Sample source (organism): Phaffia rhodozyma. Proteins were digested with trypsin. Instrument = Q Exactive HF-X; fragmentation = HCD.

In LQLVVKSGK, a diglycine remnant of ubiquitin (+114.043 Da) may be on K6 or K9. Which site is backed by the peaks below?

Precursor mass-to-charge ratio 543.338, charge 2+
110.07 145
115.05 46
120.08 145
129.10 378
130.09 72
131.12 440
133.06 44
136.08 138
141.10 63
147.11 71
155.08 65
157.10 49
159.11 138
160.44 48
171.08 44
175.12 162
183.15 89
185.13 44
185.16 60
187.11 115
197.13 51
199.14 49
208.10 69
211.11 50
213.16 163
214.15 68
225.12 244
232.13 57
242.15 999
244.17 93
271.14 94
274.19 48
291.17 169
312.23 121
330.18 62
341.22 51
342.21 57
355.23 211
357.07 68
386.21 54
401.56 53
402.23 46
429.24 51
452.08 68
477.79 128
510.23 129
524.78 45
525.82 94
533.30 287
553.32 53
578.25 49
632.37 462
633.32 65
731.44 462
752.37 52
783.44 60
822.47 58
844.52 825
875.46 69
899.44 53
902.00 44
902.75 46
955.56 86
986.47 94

Take y1+ at 147.11 and y3+ at 291.17: this evidence fits K6 and not K9. Localized to K6: LQLVVK(+114.04)SGK.

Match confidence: firm, 99%
Interpreted peaks:
147.11	y1+
291.17	y3+
533.30	y4+
632.37	y5+
731.44	y6+
844.52	y7+
242.15	b2+
355.23	b3+
129.10	y1-H2O+
130.09	y1-NH3+
187.11	y2-NH3+
955.56	y8-NH3+
477.79	y8-H2O++
225.12	b2-NH3+
214.15	a2+
185.16	internal-LV-CO
199.14	internal-VV
213.16	internal-LV
312.23	internal-LVV
330.18	internal-K(+114.04)S
341.22	internal-QLV
342.21	internal-VK(+114.04)
429.24	internal-VK(+114.04)S